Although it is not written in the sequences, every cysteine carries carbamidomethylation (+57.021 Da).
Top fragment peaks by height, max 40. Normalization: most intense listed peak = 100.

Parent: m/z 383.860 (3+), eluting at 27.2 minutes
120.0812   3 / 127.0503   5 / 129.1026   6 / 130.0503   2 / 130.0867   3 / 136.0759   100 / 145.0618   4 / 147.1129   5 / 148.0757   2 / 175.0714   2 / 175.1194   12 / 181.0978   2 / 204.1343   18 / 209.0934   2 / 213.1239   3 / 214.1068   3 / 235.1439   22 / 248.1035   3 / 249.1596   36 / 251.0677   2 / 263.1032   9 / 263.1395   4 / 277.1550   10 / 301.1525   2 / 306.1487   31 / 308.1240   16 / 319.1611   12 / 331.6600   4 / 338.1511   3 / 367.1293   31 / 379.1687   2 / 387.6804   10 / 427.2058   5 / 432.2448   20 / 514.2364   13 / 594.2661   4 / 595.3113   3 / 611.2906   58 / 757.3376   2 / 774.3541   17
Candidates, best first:
* VYIYPSHDR [0.99]
Mods: none; Chemical formula: C53H76N14O15; Matched intensity: 67%; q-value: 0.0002; From protein: DNA, SC005 (AO090005000698, Q2URT3); Species: Aspergillus oryzae; Precursor neutral mass: 1148.558 Da; Residues the ladder does not order: V1-Y2, H7-D8
Explained peaks: y1+ 175.1194, y3+ 427.2058, y3++ 214.1068, y4+ 514.2364, y5+ 611.2906, y5++ 306.1487, y6+ 774.3541, y6++ 387.6804, b2+ 263.1395, y5-NH3+ 594.2661, y6-NH3++ 379.1687, a2+ 235.1439, internal-YI-CO 249.1596, internal-YI 277.1550, imm. Y 136.0759

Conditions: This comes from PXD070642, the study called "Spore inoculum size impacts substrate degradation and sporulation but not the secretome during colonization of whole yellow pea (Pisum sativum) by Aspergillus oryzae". The study covers Lathyrus oleraceus and Aspergillus oryzae RIB40. Sample conditions: material: aqueous extract of colonized pea; time: 7 days; medium: whole yellow pea (solid-state fermentation). enzyme=trypsin. Acquisition instrument: Orbitrap Exploris 480.